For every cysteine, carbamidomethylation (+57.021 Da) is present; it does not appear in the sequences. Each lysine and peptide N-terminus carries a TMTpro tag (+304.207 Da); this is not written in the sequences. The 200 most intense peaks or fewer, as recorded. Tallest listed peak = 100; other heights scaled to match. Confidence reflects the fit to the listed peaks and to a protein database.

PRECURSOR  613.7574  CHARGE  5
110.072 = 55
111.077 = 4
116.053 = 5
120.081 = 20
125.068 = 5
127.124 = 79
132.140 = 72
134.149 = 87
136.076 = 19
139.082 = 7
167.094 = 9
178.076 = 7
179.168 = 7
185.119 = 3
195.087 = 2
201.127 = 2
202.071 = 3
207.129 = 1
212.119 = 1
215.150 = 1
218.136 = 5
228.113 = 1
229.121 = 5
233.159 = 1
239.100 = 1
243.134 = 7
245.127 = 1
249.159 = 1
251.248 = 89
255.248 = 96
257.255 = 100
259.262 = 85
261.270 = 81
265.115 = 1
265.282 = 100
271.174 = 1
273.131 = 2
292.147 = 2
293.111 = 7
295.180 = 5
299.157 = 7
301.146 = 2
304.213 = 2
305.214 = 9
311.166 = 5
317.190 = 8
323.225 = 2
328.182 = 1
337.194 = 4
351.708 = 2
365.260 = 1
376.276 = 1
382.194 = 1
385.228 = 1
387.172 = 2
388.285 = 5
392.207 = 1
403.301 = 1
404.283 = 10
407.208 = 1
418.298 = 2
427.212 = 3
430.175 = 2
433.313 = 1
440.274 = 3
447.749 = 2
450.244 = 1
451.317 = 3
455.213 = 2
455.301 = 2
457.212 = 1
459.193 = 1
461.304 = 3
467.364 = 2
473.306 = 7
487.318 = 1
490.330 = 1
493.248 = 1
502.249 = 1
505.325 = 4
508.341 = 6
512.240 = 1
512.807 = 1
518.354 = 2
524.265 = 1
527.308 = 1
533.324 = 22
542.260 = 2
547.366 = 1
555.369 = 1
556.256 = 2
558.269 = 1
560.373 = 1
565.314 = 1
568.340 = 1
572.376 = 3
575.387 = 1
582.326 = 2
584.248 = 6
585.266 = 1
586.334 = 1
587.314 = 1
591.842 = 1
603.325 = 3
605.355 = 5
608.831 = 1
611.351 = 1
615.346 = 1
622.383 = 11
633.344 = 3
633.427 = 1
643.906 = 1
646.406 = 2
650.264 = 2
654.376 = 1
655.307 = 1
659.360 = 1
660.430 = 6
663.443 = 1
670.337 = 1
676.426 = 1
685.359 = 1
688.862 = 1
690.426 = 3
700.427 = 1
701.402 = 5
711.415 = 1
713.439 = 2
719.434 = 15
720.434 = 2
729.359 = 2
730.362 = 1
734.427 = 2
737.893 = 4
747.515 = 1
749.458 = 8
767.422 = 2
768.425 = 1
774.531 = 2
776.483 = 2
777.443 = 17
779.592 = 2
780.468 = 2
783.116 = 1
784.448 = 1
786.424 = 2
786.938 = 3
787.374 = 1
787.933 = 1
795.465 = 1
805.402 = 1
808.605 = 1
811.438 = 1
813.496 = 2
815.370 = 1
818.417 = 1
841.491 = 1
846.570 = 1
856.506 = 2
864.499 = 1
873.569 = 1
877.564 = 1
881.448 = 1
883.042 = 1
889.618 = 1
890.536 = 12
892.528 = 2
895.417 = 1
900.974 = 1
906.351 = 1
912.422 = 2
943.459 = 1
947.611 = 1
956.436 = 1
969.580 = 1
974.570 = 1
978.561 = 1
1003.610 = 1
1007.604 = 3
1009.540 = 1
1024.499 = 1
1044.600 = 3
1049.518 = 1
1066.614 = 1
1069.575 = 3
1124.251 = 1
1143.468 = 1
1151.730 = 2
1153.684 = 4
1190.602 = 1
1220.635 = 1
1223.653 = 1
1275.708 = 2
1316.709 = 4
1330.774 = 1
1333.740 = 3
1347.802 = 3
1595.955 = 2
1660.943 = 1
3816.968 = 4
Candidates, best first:
- VEPFLPGHYEVLDLKPNGK (confidence 99%)
Modified residues: only the fixed ones; Elemental formula: C125[13C]21H229N27[15N]6O37; Cleavages seen: 12 of 18; Source protein: Asparagine synthetase [glutamine-hydrolyzing] (ASNS, P19891); Position in protein: 177-195; Species: Cricetulus griseus; Order not shown by the fragments: P3-F4, P6-G7, H8-L12
Annotation:
451.317 → y1
508.341 → y2
622.383 → y3
719.434 → y4
1151.730 → y5
690.426 → y7++
404.283 → b1
533.324 → b2
777.443 → b4
890.536 → b5
1044.600 → b7
900.974 → b13++
490.330 → y2-H2O
605.355 → y3-NH3
351.708 → y4-NH3++
969.580 → b6-H2O
582.326 → b8-H2O++
505.325 → a2
584.248 → internal PGHYE
110.072 → imm. H
120.081 → imm. F
136.076 → imm. Y
305.214 → tag ion
127.124 → reporter
132.140 → reporter
134.149 → reporter
111.077 → imm. H isotope
720.434 → y4 isotope

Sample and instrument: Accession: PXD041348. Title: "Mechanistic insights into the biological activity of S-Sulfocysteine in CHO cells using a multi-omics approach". Sampled organism(s): Cricetulus griseus. The study examines how S-sulfocysteine, a cysteine derivative used in feeds, is taken up and metabolized by antibody-producing CHO-K1 GS cells during a fed-batch process. Cells fed cysteine or S-sulfocysteine were sampled over culture days for metabolomics and TMT-based proteomics. These runs are high-pH fractions of one TMT-multiplexed day-10 proteome sample. Sample details: run type: fraction series; strain: CHO-K1 GS; material: cells; extract: tryptic peptides, high pH reversed-phase fraction; fraction: fraction 4. Peptides were produced with trypsin as the protease. The instrument used was timsTOF Pro.